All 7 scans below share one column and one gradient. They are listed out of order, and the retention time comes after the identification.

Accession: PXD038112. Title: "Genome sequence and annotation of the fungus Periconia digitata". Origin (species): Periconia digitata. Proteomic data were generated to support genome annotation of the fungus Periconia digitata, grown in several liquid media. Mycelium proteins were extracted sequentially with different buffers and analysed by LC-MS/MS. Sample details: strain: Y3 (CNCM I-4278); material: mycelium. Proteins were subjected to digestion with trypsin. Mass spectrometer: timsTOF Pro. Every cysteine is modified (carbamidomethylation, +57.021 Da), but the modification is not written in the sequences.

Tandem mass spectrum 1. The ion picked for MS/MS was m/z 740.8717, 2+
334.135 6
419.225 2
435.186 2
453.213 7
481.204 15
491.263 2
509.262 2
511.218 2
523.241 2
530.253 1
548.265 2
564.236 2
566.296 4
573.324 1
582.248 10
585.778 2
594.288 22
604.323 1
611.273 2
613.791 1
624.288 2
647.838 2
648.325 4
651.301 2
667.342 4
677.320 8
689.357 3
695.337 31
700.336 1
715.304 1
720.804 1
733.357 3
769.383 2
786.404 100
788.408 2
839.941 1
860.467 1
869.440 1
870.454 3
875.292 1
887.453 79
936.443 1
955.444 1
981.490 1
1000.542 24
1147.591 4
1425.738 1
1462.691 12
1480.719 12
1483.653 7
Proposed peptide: ADFFITPGSEQIR
Probability correct: 99%
Ion assignments:
- b3, 334.135
- a4, 453.213
- b4, 481.204
- a5, 566.296
- b5, 594.288
- y11++, 647.838
- a6, 667.342
- b6-H2O, 677.320
- y6, 689.357
- b6, 695.337
- y7-NH3, 769.383
- y7, 786.404
- y8-H2O, 869.440
- y8, 887.453
- b9, 936.443
- y9, 1000.542
- y10, 1147.591
Elution time: 31.7 minutes

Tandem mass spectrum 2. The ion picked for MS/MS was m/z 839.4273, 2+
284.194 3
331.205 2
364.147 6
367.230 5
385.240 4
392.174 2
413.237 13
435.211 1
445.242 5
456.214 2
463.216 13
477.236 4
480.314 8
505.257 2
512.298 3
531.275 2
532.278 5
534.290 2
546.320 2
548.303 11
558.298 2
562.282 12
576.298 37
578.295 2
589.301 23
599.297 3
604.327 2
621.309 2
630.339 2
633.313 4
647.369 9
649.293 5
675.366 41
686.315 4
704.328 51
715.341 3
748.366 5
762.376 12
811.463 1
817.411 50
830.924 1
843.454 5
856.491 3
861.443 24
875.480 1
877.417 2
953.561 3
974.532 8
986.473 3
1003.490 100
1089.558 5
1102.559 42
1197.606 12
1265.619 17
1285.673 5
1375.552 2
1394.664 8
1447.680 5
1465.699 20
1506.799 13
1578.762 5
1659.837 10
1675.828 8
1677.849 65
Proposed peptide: VIAEYVWIDGSNGVR
Probability correct: 99%
Ion assignments:
- b3, 284.194
- y3, 331.205
- internal AEY, 364.147
- a4, 385.240
- b4, 413.237
- internal AEYV, 463.216
- y5, 532.278
- a5, 548.303
- b5, 576.298
- y6, 589.301
- y11++, 633.313
- a6, 647.369
- b6, 675.366
- y7-H2O, 686.315
- y7, 704.328
- y8, 817.411
- parent-NH3++, 830.924
- b7, 861.443
- b8, 974.532
- y9-NH3, 986.473
- y9, 1003.490
- b9, 1089.558
- y10, 1102.559
- y11, 1265.619
- y12, 1394.664
- y13-H2O, 1447.680
- y13, 1465.699
- parent, 1677.849
Elution time: 33.1 minutes

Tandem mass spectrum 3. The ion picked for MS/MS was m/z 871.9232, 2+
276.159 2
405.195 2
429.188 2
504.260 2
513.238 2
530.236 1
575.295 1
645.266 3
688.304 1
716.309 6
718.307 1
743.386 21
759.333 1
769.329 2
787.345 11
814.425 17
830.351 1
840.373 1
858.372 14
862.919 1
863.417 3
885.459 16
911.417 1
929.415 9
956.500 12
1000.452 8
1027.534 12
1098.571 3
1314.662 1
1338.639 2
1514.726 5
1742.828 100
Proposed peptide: VEAETDAAAAAPAAVEEK
Probability correct: 99%
Ion assignments:
- y2, 276.159
- y3, 405.195
- b4, 429.188
- y4, 504.260
- b5, 530.236
- y5, 575.295
- b6, 645.266
- b7, 716.309
- y7, 743.386
- b8-H2O, 769.329
- b8, 787.345
- y8, 814.425
- b9-H2O, 840.373
- b9, 858.372
- parent-H2O++, 862.919
- parent-NH3++, 863.417
- y9, 885.459
- b10-H2O, 911.417
- b10, 929.415
- y10, 956.500
- b11, 1000.452
- y11, 1027.534
- y12, 1098.571
- y14, 1314.662
- b15, 1338.639
- y16, 1514.726
- parent, 1742.828
Elution time: 18.7 minutes

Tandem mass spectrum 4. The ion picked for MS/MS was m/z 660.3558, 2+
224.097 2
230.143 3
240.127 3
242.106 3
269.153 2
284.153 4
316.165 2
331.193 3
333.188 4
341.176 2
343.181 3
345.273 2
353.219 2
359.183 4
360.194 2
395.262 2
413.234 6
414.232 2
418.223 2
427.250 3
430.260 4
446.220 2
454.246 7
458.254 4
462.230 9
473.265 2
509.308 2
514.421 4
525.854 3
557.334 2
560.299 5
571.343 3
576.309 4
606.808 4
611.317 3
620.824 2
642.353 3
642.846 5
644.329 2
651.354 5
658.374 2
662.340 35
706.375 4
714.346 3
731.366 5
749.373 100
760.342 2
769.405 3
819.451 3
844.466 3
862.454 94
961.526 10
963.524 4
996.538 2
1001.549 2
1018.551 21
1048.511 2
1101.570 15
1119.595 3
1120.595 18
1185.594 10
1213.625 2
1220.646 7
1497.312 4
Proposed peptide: VTTGVLSSLEASR
Probability correct: 99%
Ion assignments:
- y3-NH3, 316.165
- y3, 333.188
- b4-H2O, 341.176
- b5, 458.254
- y4, 462.230
- y11++, 560.299
- b6, 571.343
- y6-H2O, 644.329
- parent-H2O++, 651.354
- b7, 658.374
- y6, 662.340
- y7-H2O, 731.366
- y7, 749.373
- y8, 862.454
- y9, 961.526
- y10, 1018.551
- y11-H2O, 1101.570
- y11, 1119.595
- y12, 1220.646
Elution time: 27.3 minutes

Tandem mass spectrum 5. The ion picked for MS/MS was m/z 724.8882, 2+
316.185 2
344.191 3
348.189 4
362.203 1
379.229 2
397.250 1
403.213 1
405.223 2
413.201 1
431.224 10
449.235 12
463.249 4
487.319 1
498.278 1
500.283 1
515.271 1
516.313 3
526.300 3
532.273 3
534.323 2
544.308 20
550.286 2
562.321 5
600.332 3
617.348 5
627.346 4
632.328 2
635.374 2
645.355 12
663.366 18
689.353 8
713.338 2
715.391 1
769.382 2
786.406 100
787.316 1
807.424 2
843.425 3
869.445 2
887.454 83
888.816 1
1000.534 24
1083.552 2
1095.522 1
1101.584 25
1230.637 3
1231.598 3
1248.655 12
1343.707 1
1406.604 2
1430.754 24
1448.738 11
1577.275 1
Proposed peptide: SLFTITPGSEQIR
Probability correct: 99%
Ion assignments:
- internal TIT, 316.185
- b3, 348.189
- internal LFT, 362.203
- b4-H2O, 431.224
- b4, 449.235
- internal FTIT, 463.249
- a5, 534.323
- b5-H2O, 544.308
- b5, 562.321
- y5, 632.328
- a6, 635.374
- b6-H2O, 645.355
- b6, 663.366
- y6, 689.353
- y7-NH3, 769.382
- y7, 786.406
- y8-H2O, 869.445
- y8, 887.454
- y9, 1000.534
- y10, 1101.584
- y11-H2O, 1230.637
- y11, 1248.655
Elution time: 31.1 minutes

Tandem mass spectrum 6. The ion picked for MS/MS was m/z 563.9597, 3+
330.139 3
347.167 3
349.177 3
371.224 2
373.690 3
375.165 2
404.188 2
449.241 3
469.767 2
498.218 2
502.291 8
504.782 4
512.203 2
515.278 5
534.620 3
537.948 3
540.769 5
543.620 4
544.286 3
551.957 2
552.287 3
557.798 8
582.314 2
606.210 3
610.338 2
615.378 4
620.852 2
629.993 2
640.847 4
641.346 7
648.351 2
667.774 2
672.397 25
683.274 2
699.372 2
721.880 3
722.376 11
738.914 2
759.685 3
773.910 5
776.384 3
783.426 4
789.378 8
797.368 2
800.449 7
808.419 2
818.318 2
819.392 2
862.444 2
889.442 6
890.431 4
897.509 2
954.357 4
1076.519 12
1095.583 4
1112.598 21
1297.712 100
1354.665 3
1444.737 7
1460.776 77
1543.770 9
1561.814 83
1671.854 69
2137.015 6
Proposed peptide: GATYGKPTNQGINQLK
Probability correct: 99%
Ion assignments:
- y3-NH3, 371.224
- b4-H2O, 375.165
- y8-NH3++, 449.241
- y4, 502.291
- y5, 615.378
- y11++, 620.852
- y12-NH3++, 640.847
- y6, 672.397
- y13-H2O++, 721.880
- y13-NH3++, 722.376
- b8, 776.384
- y7-NH3, 783.426
- y7, 800.449
- y15-NH3++, 808.419
- b9, 890.431
- y10-NH3, 1095.583
- y10, 1112.598
- y12, 1297.712
- y13, 1460.776
- b15, 1543.770
- y14, 1561.814
Elution time: 11.8 minutes

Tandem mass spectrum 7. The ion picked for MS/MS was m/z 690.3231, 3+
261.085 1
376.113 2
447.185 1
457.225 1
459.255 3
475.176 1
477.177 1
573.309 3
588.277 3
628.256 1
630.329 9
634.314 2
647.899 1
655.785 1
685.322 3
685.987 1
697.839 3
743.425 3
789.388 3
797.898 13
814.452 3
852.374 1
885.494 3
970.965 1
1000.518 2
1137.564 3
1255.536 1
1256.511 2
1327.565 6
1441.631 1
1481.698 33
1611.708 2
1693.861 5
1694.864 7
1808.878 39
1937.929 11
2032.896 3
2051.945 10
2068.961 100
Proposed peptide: MEDVISQEHDAALGNGGLGR
Probability correct: 99%
Ion assignments:
- b3, 376.113
- internal EDVI, 457.225
- y6, 573.309
- b5, 588.277
- b11++, 628.256
- y7, 630.329
- y14++, 697.839
- y8, 743.425
- y16-NH3++, 789.388
- y16++, 797.898
- y9, 814.452
- y10, 885.494
- y11, 1000.518
- y12, 1137.564
- b11, 1255.536
- y15, 1481.698
- y17, 1693.861
- y17 M+1, 1694.864
- y18, 1808.878
- y19, 1937.929
- parent, 2068.961
Elution time: 25.4 minutes